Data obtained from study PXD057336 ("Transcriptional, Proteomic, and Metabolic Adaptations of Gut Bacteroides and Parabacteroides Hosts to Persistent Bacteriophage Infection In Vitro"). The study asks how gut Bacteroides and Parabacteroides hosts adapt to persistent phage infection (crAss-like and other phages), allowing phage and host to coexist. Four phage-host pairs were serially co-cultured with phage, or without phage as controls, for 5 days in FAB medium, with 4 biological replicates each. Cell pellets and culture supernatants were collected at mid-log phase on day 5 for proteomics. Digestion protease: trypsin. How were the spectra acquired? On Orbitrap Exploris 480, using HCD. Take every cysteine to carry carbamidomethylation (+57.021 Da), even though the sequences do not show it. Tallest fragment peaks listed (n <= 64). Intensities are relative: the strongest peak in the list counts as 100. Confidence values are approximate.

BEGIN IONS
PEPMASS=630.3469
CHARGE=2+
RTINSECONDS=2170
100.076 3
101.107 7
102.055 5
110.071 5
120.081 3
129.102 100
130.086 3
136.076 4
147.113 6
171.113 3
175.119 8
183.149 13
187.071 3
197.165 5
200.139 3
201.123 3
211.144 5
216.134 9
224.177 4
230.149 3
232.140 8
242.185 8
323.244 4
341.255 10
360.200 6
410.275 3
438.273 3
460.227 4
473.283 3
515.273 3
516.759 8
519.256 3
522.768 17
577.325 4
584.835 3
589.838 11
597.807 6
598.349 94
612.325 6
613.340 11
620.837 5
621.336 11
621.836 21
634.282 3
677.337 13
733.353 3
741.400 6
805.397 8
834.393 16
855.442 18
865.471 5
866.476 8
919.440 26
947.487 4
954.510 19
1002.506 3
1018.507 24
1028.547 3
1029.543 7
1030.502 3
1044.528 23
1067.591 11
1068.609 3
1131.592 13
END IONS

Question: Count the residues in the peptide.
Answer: It has 11 residues.

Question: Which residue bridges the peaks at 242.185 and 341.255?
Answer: The gap equals 99.070 and corresponds to valine (V), which has a residue mass of 99.068.

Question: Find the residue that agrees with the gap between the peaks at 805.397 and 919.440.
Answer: Taking the difference yields 114.043, in agreement with asparagine (N), residue mass 114.043.

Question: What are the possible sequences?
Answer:
  KLVNQGM[Oxidation]IQGR, confident

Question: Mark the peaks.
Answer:
101.107: a1
175.119: y1
224.177: b2-H2O
232.140: y2
242.185: b2
323.244: b3-H2O
341.255: b3
360.200: y3
438.273: b4-NH3
460.227: y8++
473.283: y4
598.349: precursor-CH4SO++
613.340: y6-CH4SO
621.336: precursor-H2O++
621.836: precursor-NH3++
677.337: y6
741.400: y7-CH4SO
805.397: y7
855.442: y8-CH4SO
919.440: y8
954.510: y9-CH4SO
1018.507: y9
1028.547: b9
1067.591: y10-CH4SO
1131.592: y10

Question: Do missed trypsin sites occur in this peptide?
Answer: Count: 1. Location: after K1.